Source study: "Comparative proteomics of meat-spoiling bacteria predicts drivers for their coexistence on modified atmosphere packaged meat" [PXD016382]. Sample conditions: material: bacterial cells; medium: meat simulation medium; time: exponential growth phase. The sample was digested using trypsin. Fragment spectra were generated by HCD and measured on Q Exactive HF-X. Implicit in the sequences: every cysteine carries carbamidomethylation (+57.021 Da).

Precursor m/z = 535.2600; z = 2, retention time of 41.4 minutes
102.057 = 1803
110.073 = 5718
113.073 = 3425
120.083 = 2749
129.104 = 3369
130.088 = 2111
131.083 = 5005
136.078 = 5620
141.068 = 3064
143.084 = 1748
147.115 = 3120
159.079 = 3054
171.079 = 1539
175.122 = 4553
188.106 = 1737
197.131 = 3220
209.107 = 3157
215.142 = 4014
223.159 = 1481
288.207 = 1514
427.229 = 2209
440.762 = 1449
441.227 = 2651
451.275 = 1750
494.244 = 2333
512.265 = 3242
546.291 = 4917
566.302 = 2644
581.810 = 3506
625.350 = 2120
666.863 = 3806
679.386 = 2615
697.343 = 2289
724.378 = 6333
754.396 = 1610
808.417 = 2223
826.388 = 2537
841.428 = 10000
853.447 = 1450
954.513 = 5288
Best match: M[Oxidation]NELDLYR [confident, 99%]
Formula: C45H72N12O16S; Theoretical neutral mass: 1068.4910 Da; Error: +13.5 ppm; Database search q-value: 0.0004; Taxon: Brochothrix thermosphacta; Measured neutral mass: 1068.505 Da
Assignments: {"175.122": "y1 +R", "451.275": "y3 +LY", "566.302": "y4 +D", "679.386": "y5 +L", "102.057": "Imm-E", "136.078": "Imm-Y"}
Probably co-isolated: GTDGLAHISELAHER, 3+, precursor 535.95. Ions: b2 159.079, y3 441.227, y4 512.265, y5 625.350, y6 754.396, y7 841.428, y8 954.513